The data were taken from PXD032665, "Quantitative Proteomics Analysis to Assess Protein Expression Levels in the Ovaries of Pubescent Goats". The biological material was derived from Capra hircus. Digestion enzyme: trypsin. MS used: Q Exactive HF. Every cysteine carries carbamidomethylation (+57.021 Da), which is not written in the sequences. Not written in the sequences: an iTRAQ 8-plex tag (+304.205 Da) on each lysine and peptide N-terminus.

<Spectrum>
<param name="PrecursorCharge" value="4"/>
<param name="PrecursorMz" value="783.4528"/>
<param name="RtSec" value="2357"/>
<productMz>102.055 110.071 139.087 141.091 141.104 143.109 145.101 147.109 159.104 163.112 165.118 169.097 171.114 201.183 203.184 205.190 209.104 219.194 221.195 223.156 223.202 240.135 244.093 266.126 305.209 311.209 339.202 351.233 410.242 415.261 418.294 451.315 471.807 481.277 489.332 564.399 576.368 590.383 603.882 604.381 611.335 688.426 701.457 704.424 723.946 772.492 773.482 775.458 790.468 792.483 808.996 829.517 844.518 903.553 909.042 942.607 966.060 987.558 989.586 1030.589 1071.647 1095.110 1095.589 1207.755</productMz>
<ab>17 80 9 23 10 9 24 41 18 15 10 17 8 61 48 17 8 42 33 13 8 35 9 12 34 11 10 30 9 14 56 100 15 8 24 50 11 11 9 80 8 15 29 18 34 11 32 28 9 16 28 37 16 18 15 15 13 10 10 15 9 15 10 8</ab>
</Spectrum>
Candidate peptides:
1) LASQAKPAAVAAENEEIGAHIK (99%)
Precursor mass error: -3.0 ppm
Ion assignments:
102.055	imm(E)
110.071	imm(H)
169.097	int. PA
171.114	int. AV
209.104	int. AH
240.135	int. PAA
244.093	int. EN
266.126	int. GAH
305.209	cleaved tag
339.202	int. PAAV
351.233	y3^2
410.242	int. PAAVA
415.261	y5^2
418.294	b1
451.315	y1
471.807	y6^2
481.277	int. PAAVAA
489.332	b2
564.399	y2
576.368	b3
604.381	b6^2
688.426	b8^2
701.457	y3
704.424	b4
723.946	b9^2
772.492	y4
773.482	b10^2
775.458	b5
808.996	b11^2
829.517	y5
844.518	b12^2
909.042	b13^2
942.607	y6
966.060	b14^2
1030.589	b15^2
1071.647	y7
1095.110	b16^2
1207.755	b6